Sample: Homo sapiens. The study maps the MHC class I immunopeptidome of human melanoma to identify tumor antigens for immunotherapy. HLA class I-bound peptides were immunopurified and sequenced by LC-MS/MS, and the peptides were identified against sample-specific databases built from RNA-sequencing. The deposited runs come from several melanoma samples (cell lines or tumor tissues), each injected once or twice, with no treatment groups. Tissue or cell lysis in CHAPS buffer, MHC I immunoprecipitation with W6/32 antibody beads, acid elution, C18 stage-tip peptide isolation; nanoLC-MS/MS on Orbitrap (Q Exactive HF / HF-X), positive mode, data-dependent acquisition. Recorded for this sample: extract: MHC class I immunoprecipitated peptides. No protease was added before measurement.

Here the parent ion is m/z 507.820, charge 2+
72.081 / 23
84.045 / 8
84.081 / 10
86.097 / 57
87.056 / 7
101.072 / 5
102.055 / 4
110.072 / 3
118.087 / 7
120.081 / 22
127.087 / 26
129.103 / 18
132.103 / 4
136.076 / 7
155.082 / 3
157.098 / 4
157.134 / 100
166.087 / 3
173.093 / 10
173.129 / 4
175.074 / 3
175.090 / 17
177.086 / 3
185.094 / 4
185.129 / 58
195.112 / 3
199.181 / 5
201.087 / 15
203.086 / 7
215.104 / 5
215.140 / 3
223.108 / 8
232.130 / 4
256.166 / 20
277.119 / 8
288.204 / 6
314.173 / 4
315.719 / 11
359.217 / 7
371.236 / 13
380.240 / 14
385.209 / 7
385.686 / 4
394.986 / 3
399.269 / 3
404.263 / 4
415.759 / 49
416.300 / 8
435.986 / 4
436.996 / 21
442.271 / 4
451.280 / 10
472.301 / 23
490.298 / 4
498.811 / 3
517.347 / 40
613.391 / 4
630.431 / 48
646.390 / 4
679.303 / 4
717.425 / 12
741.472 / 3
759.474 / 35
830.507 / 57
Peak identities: 84.045 immonium E-H2O | 84.081 immonium K-NH3 | 86.097 immonium L/I | 102.055 immonium E | 132.103 y1 | 157.134 a2 | 173.093 internal AE-CO | 185.129 b2 | 201.087 internal AE | 215.140 internal LT | 256.166 b3 | 288.204 y2 | 314.173 internal LAE | 315.719 y5^2 | 371.236 y6-H2O^2 | 380.240 y6^2 | 385.209 b4 | 399.269 y3-NH3 | 415.759 y7^2 | 416.300 y3 | 442.271 b8^2 | 472.301 y8^2 | 498.811 precursor-H2O^2 | 517.347 y4 | 630.431 y5 | 759.474 y6 | 830.507 y7
Peptide matches: {"ALAELTKRL": 0.99}
Mods: none; Formula: C45H83N13O13; Calculated mass: 1013.6233 Da; Matched intensity: 68%; Cleavages seen: 8 of 8; Protein match: Superkiller complex protein 2 (SKIC2, Q15477); Residues: 785-793; Neutral mass: 1013.625 Da; Order not shown by the fragments: none